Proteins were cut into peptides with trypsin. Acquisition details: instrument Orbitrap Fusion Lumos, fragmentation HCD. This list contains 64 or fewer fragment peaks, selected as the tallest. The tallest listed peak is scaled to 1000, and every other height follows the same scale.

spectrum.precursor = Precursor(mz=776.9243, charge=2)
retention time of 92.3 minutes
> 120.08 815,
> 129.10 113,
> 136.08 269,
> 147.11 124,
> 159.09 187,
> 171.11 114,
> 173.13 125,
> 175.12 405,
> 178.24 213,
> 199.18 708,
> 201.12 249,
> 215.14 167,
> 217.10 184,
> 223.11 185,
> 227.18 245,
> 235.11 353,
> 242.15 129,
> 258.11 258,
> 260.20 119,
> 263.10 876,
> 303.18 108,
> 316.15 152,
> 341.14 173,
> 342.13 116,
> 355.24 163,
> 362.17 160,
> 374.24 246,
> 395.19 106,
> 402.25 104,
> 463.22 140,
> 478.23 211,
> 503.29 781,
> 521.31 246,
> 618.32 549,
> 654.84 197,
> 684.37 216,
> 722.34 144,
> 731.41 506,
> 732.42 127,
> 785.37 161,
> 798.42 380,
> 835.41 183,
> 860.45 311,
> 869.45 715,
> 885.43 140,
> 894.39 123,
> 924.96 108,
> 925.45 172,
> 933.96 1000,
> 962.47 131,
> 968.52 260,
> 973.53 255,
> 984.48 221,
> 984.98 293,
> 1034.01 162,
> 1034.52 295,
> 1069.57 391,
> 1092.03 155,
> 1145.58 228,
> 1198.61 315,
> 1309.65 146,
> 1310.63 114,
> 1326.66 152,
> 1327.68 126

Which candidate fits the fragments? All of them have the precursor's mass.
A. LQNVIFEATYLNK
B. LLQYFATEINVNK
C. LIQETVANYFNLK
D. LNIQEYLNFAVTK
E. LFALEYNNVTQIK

C. Tally of matched b and y ions: 3 for A, 5 for B, 13 for C, 1 for D and 2 for E.

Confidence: confident
Peak labels: 120.08 (immonium F) | 129.10 (y1-H2O+) | 136.08 (immonium Y) | 147.11 (y1+) | 199.18 (a2+) | 227.18 (b2+) | 260.20 (y2+) | 355.24 (b3+) | 374.24 (y3+) | 521.31 (y4+) | 654.84 (y11-H2O++) | 684.37 (y5+) | 798.42 (y6+) | 869.45 (y7+) | 968.52 (y8+) | 1069.57 (y9+) | 1198.61 (y10+) | 1309.65 (y11-NH3+) | 1326.66 (y11+)